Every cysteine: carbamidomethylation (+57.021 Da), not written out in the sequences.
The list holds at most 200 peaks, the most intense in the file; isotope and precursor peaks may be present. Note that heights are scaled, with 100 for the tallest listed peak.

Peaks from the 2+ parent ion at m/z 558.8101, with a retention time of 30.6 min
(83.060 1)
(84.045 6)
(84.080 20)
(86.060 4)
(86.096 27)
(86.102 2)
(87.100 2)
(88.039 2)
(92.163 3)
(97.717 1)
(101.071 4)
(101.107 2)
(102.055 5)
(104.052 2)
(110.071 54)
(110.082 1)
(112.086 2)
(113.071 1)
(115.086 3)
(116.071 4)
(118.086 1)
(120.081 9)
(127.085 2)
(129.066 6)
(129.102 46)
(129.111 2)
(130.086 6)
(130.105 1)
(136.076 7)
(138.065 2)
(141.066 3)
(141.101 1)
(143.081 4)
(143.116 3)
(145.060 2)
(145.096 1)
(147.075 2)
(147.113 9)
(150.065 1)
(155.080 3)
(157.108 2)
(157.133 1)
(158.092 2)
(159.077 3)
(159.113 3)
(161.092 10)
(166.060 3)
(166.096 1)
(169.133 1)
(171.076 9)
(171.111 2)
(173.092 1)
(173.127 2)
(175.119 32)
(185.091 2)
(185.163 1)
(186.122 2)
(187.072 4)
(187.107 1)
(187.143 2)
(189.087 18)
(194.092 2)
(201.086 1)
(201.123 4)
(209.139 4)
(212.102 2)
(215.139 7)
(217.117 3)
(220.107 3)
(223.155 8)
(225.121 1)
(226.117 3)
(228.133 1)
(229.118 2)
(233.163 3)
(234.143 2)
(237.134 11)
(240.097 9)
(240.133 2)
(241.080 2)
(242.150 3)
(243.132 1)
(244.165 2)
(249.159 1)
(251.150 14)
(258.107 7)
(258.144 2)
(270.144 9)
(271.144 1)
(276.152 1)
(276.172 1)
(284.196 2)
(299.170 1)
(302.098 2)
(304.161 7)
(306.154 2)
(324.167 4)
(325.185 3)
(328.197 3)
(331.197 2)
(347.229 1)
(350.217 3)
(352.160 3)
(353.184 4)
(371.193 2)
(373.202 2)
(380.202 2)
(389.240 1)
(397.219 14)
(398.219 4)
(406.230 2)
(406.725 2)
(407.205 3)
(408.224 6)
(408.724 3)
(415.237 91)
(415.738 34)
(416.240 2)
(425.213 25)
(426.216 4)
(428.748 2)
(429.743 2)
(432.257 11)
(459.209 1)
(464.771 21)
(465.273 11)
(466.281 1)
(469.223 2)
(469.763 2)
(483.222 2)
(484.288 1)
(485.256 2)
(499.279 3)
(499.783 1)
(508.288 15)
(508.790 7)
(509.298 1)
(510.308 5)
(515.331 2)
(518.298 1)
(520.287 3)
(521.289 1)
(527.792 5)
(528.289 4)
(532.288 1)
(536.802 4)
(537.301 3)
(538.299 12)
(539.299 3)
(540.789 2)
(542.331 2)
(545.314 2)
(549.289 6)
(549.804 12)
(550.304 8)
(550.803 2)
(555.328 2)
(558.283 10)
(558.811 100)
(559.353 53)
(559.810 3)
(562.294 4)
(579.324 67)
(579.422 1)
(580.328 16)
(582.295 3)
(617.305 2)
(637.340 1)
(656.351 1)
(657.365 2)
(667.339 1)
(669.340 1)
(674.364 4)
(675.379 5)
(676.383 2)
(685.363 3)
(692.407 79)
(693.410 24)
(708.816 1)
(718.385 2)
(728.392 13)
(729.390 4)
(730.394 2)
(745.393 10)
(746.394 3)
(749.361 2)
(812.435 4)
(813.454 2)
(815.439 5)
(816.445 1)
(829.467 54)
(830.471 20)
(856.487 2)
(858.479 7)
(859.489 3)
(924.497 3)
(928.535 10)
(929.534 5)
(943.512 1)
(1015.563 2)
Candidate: TSVHLFKER
Confidence: 0.99
Calculated monoisotopic mass: 1115.6087 Da
Precursor mass error: -2.8 ppm
Matched intensity: 68%
Bond coverage: 8 of 8
Protein: Coagulation factor XIII A chain (F13A1, P00488)
Location: 49-57
Taxon: Homo sapiens
Observed mass: 1115.606 Da
Cleavage: one end was not made by the enzyme
Interpreted peaks: 558.811 prec²⁺, 415.237 y6²⁺, 692.407 y5, 579.324 y4, 829.467 y6, 110.071 imm. H, 415.738 y6²⁺ isotope, 175.119 y1, 86.096 imm. L/I, 425.213 b4, 693.410 y5 isotope, 464.771 y7²⁺, 84.080 imm. K-NH3, 830.471 y6 isotope, 189.087 b2, 580.328 y4 isotope, 508.288 y8²⁺, 251.150 internal HL, 397.219 a4, 538.299 b5, 549.804 prec-H2O²⁺, 432.257 y3, 465.273 y7²⁺ isotope, 237.134 internal VH, 928.535 y7, 161.092 a2, 120.081 imm. F, 270.144 b3-H2O, 171.076 b2-H2O, 223.155 internal HL-CO, 550.304 prec-H2O²⁺ isotope, 508.790 y8²⁺ isotope, 304.161 y2, 84.045 imm. E-H2O, 102.055 imm. E, 675.379 y5-NH3, 929.534 y7 isotope, 426.216 b4 isotope, 398.219 internal HLF, 562.294 y4-NH3, 209.139 internal VH-CO, 812.435 y6-NH3, 324.167 internal SVH, 159.113 internal SV-CO, 520.287 b5-H2O, 685.363 b6, 350.217 internal VHL, 499.279 y8-H2O²⁺, 407.205 b4-H2O, 539.299 b5 isotope, 924.497 b8-H2O, 258.144 internal KE, 406.725 y6-NH3²⁺, 550.803 prec-H2O²⁺ 2nd isotope, 813.454 b7, 112.086 imm. R-NH3, 406.230 y6-H2O²⁺, 240.133 internal KE-H2O, 306.154 internal SVH-H2O, 158.092 y1-NH3, 157.108 y1-H2O, 101.107 imm. K, 416.240 y6²⁺ 2nd isotope, 676.383 y5-NH3 isotope, 87.100 imm. L/I isotope, 1015.563 y8, 499.783 y8-H2O²⁺ isotope, 187.107 internal SV, 271.144 b3-H2O isotope, 521.289 b5-H2O isotope, 276.172 internal FK, 518.298 internal LFKE

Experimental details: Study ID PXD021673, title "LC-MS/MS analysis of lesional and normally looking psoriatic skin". The sample was sourced from Homo sapiens. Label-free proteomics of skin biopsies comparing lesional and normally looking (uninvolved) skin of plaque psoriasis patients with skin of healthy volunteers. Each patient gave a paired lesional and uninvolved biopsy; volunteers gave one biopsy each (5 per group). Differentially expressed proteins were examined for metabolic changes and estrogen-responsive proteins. Conditions of this sample: material: healthy skin; clinical group: healthy volunteer. The proteins had been digested by trypsin. Instrument = Q Exactive; fragmentation = HCD.